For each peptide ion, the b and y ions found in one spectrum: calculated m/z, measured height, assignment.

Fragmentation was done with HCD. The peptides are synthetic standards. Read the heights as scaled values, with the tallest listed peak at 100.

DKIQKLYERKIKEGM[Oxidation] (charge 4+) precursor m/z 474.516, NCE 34
mz: 166.053; rel: 65; annotation: y1
mz: 223.075; rel: 8; annotation: y2
mz: 244.129; rel: 30; annotation: b2
mz: 357.213; rel: 17; annotation: b3
mz: 363.729; rel: 10; annotation: b6^2
mz: 503.771; rel: 18; annotation: y8^2
mz: 551.312; rel: 52; annotation: y13^3
mz: 585.303; rel: 100; annotation: y9^2
mz: 594.010; rel: 11; annotation: y14^3
mz: 613.367; rel: 15; annotation: b5
mz: 641.845; rel: 55; annotation: y10^2
mz: 705.892; rel: 22; annotation: y11^2
mz: 769.922; rel: 16; annotation: y12^2

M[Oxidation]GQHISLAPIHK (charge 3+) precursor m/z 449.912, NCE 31
mz: 147.113; rel: 27; annotation: y1
mz: 205.064; rel: 2; annotation: b2
mz: 247.658; rel: 24; annotation: y4^2
mz: 283.176; rel: 4; annotation: y5^2
mz: 284.172; rel: 66; annotation: y2
mz: 292.136; rel: 2; annotation: b5^2
mz: 333.123; rel: 7; annotation: b3
mz: 335.652; rel: 9; annotation: b6^2
mz: 339.719; rel: 3; annotation: y6^2
mz: 392.195; rel: 4; annotation: b7^2
mz: 397.256; rel: 10; annotation: y3
mz: 470.182; rel: 28; annotation: b4
mz: 494.309; rel: 100; annotation: y4
mz: 508.306; rel: 7; annotation: y9^2
mz: 565.346; rel: 43; annotation: y5
mz: 583.266; rel: 7; annotation: b5
mz: 670.298; rel: 18; annotation: b6
mz: 678.430; rel: 20; annotation: y6
mz: 765.462; rel: 48; annotation: y7
mz: 783.382; rel: 14; annotation: b7
mz: 854.419; rel: 9; annotation: b8
mz: 878.546; rel: 7; annotation: y8

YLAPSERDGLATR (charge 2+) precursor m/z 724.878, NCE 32
mz: 175.119; rel: 68; annotation: y1
mz: 277.155; rel: 91; annotation: b2
mz: 348.192; rel: 15; annotation: b3
mz: 394.722; rel: 23; annotation: y7^2
mz: 517.309; rel: 100; annotation: y5
mz: 551.286; rel: 37; annotation: y10^2
mz: 551.780; rel: 18; annotation: b10^2
mz: 586.805; rel: 31; annotation: y11^2
mz: 587.299; rel: 8; annotation: b11^2
mz: 632.336; rel: 14; annotation: y6
mz: 643.347; rel: 12; annotation: y12^2
mz: 932.447; rel: 83; annotation: b8
mz: 989.469; rel: 22; annotation: b9
mz: 1173.590; rel: 11; annotation: b11
mz: 1274.638; rel: 19; annotation: b12

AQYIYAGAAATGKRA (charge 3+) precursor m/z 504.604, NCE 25
mz: 200.103; rel: 36; annotation: b2
mz: 246.156; rel: 1; annotation: y2
mz: 266.664; rel: 1; annotation: y5^2
mz: 363.166; rel: 11; annotation: b3
mz: 373.219; rel: 1; annotation: y8^2
mz: 401.730; rel: 5; annotation: y9^2
mz: 431.272; rel: 2; annotation: y4
mz: 437.249; rel: 9; annotation: y10^2
mz: 476.250; rel: 2; annotation: b4
mz: 518.780; rel: 40; annotation: y11^2
mz: 532.320; rel: 3; annotation: y5
mz: 575.322; rel: 32; annotation: y12^2
mz: 603.357; rel: 4; annotation: y6
mz: 639.314; rel: 1; annotation: b5
mz: 656.854; rel: 100; annotation: y13^2
mz: 674.394; rel: 4; annotation: y7
mz: 710.351; rel: 1; annotation: b6
mz: 720.883; rel: 2; annotation: y14^2
mz: 745.432; rel: 1; annotation: y8
mz: 802.453; rel: 7; annotation: y9
mz: 873.490; rel: 5; annotation: y10
mz: 1036.553; rel: 5; annotation: y11